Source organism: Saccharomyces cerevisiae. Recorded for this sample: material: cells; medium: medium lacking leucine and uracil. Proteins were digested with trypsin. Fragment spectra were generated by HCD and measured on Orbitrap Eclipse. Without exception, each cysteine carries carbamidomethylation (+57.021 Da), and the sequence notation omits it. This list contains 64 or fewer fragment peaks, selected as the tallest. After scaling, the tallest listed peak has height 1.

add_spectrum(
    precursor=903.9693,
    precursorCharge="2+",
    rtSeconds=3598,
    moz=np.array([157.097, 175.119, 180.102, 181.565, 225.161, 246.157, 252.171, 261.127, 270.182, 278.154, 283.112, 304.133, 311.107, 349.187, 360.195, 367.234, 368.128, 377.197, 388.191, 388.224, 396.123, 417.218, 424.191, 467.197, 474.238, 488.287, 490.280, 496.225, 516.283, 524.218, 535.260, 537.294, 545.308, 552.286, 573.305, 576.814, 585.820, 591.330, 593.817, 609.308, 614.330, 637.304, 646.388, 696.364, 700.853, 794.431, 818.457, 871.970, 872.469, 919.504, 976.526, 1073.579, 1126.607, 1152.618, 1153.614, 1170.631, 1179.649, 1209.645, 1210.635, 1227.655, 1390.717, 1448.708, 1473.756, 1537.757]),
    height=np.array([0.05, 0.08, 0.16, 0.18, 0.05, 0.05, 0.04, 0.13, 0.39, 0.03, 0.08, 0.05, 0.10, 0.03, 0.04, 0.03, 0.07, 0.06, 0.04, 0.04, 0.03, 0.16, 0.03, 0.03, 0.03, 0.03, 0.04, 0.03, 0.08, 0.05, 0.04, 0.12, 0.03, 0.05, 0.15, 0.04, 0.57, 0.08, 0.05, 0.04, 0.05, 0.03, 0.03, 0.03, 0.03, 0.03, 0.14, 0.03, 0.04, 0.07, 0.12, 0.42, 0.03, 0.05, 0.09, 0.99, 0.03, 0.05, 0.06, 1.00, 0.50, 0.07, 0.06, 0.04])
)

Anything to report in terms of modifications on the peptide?
Yes. Mods: oxidation on M4 and acetylation on K12.

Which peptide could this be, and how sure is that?
GVLM(ox)YGPPGTGK(ac)TLMAR
Confidence: confident, 99%
Other possibilities: n/a

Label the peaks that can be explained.
175.119 is y1; 246.157 is y2; 377.197 is y3; 490.280 is y4; 591.330 is y5; 818.457 is y7; 919.504 is y8; 976.526 is y9; 1073.579 is y10; 537.294 is y10++; 1170.631 is y11; 585.820 is y11++; 1227.655 is y12; 614.330 is y12++; 1390.717 is y13; 1537.757 is y14; 157.097 is b2; 270.182 is b3; 417.218 is b4; 637.304 is b6; 1152.618 is y11-H2O; 1153.614 is y11-NH3; 576.814 is y11-H2O++; 1209.645 is y12-H2O; 1210.635 is y12-NH3; 1473.756 is y14-CH4SO; 252.171 is b3-H2O; 516.283 is b5-CH4SO; 573.305 is b6-CH4SO; 609.308 is a6; 871.970 is precursor-CH4SO++; 261.127 is LM(ox) internal; 283.112 is M(ox)Y-CO internal; 311.107 is M(ox)Y internal; 360.195 is VLM(ox) internal; 368.128 is M(ox)YG internal; 424.191 is LM(ox)Y internal; 872.469 is precursor-CH4SO++ isotope

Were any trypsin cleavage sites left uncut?
The peptide contains none.

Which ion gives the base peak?
The peak at m/z 1227.655 comes from y12, that is, the last 12 residues (GPPGTGKTLMAR), charge 1+.

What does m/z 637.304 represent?
The peak at m/z 637.304 is b6: the first 6 residues (GVLMYG), charge 1+.

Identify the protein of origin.
Cell division control protein 48 (CDC48, P25694), residues 250 to 266.